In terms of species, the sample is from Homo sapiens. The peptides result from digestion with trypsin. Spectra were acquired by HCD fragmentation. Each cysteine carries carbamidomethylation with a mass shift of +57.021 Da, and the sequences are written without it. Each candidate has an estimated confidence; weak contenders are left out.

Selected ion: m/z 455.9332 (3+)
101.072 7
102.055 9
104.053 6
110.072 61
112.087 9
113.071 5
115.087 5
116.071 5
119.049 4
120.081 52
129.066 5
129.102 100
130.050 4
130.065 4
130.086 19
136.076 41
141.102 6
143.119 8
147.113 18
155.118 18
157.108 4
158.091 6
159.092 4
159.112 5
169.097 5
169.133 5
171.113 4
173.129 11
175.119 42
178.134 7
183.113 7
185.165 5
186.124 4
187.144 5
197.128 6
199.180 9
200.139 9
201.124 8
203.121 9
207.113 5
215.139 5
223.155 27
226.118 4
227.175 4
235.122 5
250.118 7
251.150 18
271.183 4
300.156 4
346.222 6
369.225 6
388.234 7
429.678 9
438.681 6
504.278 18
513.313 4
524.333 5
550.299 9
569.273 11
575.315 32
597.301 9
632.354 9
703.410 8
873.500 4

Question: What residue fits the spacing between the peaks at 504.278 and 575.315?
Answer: Gap of 71.037 observed, consistent with residue mass 71.037 for alanine (A).

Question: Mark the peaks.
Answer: {"y1+ +R": 175.119, "y4+ +SLE": 504.278, "y5+ +A": 575.315, "y6+ +K": 703.410, "b2+ +HI": 251.150, "b5+ +IEG": 550.299, "y1-H2O+": 157.108, "y1-NH3+": 158.091, "b3-H2O+": 346.222, "a2+": 223.155, "internal-IEG": 300.156, "immonium E": 102.055, "immonium H": 110.072, "immonium R-NH3": 112.087}

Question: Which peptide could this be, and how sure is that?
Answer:
#1 HIIEGLKASLER, 0.99

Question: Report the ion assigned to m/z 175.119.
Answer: m/z 175.119 is y1+: the last residue (R), charge 1+.

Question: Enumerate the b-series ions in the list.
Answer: b2 and b5.